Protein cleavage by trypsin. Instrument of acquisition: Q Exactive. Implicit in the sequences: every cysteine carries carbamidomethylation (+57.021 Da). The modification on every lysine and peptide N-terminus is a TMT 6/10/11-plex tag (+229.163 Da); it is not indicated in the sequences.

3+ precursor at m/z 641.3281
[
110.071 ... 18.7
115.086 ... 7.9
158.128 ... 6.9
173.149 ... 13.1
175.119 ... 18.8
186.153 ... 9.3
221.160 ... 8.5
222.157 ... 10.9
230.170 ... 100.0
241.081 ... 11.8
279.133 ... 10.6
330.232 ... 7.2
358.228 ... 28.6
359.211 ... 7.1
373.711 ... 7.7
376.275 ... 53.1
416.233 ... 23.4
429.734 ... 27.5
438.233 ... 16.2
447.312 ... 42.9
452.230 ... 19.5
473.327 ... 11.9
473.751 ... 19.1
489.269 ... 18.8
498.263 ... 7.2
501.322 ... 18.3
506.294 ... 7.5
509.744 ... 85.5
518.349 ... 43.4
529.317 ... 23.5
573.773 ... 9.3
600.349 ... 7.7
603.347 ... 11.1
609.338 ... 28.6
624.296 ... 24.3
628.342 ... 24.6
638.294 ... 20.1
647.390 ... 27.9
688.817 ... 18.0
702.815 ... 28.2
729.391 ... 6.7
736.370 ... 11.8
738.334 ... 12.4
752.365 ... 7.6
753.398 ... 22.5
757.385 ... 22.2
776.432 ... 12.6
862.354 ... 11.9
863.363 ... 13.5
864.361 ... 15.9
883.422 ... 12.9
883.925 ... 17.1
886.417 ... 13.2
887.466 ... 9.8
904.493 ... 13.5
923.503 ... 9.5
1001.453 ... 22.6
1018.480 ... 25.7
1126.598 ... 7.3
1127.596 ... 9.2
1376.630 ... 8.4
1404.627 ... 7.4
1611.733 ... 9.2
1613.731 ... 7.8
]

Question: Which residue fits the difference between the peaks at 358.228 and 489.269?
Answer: The gap is 131.041, which matches methionine (M), residue mass 131.040.

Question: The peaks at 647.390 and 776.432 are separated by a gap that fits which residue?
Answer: The separation is 129.042, consistent with glutamate (E) at residue mass 129.043.

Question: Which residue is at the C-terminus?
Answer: Lysine, i.e. K.

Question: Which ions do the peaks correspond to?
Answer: 376.275 y1 +K, 447.312 y2 +A, 518.349 y3 +A, 647.390 y4 +E, 776.432 y5 +E, 904.493 y6 +Q, 358.228 b1 +Q, 489.269 b2 +M, 452.230 b5 2+ +REE, 1018.480 b6 +D, 509.744 b6 2+, 573.773 b7 2+ +Q, 638.294 b8 2+ +E, 1404.627 b9 +E, 702.815 b9 2+, 738.334 b10 2+ +A, 501.322 y3-NH3, 887.466 y6-NH3, 628.342 b3-NH3, 757.385 b4-NH3, 1001.453 b6-NH3, 330.232 a1, 1376.630 a9, 230.170 intact tag

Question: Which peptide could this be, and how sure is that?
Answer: QMREEDQEEAAK [99%]

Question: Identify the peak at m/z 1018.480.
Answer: It is b6 at m/z 1018.480: the first 6 residues (QMREED), charge 1+.

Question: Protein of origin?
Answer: Ribosome biogenesis regulatory protein homolog (RRS1, Q15050), residues 291 to 302.